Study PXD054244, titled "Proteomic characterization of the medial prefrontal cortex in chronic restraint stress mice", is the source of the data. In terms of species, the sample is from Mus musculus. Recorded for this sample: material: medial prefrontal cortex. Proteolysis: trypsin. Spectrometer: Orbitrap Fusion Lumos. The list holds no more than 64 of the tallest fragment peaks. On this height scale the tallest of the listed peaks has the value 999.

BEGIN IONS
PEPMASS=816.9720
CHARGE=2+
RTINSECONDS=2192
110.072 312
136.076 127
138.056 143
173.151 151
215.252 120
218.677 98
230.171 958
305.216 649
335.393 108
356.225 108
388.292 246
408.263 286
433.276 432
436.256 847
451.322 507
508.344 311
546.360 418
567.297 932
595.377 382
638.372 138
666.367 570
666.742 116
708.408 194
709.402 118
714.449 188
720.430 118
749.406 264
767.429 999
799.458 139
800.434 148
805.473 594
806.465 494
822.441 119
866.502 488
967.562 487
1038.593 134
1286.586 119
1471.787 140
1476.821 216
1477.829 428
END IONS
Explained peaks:
intact tag 305.216
a1 408.263
b1 436.256
y1 451.322
y2 508.344
b2 567.297
y3 595.377
a3 638.372
b3 666.367
b4-H2O 749.406
Ranking: {"(tmtpro)-MMVTVTASGK(tmtpro)": "very high"}
Modifications: a TMTpro tag on the N-terminus and a TMTpro tag on K10; Chemical formula: C58[13C]14H127N13[15N]4O20S2; Calculated monoisotopic mass: 1631.9236 Da; Cleavages seen: 6 of 9; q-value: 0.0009; Measured neutral mass: 1631.929 Da